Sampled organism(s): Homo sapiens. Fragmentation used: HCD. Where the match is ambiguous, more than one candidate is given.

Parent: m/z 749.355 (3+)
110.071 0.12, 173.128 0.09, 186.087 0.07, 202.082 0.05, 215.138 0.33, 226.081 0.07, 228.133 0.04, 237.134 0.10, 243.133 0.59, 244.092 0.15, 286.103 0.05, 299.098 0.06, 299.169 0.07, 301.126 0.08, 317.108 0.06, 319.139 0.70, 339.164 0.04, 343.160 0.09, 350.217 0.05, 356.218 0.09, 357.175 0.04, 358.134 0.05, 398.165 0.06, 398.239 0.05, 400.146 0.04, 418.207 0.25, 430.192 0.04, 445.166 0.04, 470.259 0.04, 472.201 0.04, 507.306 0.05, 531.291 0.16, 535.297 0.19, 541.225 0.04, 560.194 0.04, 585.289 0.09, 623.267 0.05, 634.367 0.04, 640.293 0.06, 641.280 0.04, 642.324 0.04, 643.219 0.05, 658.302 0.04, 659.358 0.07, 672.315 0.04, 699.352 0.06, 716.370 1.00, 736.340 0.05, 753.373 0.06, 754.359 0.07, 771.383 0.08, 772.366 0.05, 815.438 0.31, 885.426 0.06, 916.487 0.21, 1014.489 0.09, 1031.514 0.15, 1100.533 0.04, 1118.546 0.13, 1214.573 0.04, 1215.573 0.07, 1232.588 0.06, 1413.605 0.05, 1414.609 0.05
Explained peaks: 110.071 (imm. H) | 186.087 (internal GQ) | 202.082 (internal NS) | 215.138 (a2) | 226.081 (internal NE-H2O) | 228.133 (internal LN) | 237.134 (internal VH) | 243.133 (b2) | 244.092 (internal NE) | 299.098 (internal NDS-H2O) | 299.169 (internal GQI) | 301.126 (y2-H2O) | 317.108 (internal NDS) | 319.139 (y2) | 339.164 (internal ELN-H2O) | 343.160 (internal LND) | 350.217 (internal IVH) | 356.218 (b3) | 357.175 (internal ELN) | 358.134 (internal NEN) | 398.239 (internal VGQI) | 418.207 (y3) | 430.192 (internal LNDS) | 445.166 (internal NENS) | 470.259 (b4) | 472.201 (internal ELND) | 531.291 (y4) | 585.289 (b5) | 642.324 (y5-NH3) | 659.358 (y5) | 672.315 (b6) | 699.352 (y6-NH3) | 716.370 (y6) | 753.373 (b7-H2O) | 754.359 (b7-NH3) | 771.383 (b7) | 815.438 (y7) | 885.426 (b8) | 916.487 (y8) | 1031.514 (y9) | 1100.533 (y10-H2O) | 1118.546 (y10) | 1214.573 (y11-H2O) | 1232.588 (y11) | 1413.605 (b13-H2O) | 1414.609 (b13-NH3)
Peptide candidates:
1. IELNDSVNENSDTVGQIVHY: 99%
Elemental formula: C95H148N26O37
Calculated mass: 2245.0499 Da
Share of listed intensity explained: 85%
Bonds covered: 17 of 19
Protein: RELT-like protein 1 (RELL1, Q8IUW5)
Protein positions: 104-123
Protein's organism: Homo sapiens
Order taken from the database: I1-E2, H19-Y20